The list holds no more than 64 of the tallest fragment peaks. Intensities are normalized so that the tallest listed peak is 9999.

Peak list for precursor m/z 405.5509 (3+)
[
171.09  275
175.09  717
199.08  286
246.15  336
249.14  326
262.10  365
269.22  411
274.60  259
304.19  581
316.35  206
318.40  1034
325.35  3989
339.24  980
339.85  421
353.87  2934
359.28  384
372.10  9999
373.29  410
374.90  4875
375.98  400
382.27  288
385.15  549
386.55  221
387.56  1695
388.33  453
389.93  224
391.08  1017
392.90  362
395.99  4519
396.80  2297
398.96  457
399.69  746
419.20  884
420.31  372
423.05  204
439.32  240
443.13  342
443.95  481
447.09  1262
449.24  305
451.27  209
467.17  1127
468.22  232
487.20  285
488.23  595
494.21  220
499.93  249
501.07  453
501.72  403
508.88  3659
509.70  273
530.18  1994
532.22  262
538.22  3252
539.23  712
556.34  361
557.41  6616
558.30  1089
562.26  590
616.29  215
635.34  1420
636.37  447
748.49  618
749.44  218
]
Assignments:
175.09: y1
262.10: y2
538.22: y4
748.49: y6
374.90: y6++
508.88: y8++
557.41: y9++
372.10: y9+++
199.08: b2
467.17: b4
339.24: b6++
171.09: a2
539.23: y4 isotope
749.44: y6 isotope
Assignment: TPMHPIYISR [strong, 95%]
Mods: none; Elemental formula: C55H87N15O14S; Calculated monoisotopic mass: 1213.6278 Da; Error: +2.6 ppm; Matched intensity: 47%; Cleavages seen: 6 of 9; Measured neutral mass: 1213.631 Da

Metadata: organism=Magallana gigas. Sample details: material: gill mitochondria; extract: phosphoprotein-enriched mitochondrial proteins. Cleaved with trypsin. Fragment m/z values are accurate only to about 0.5.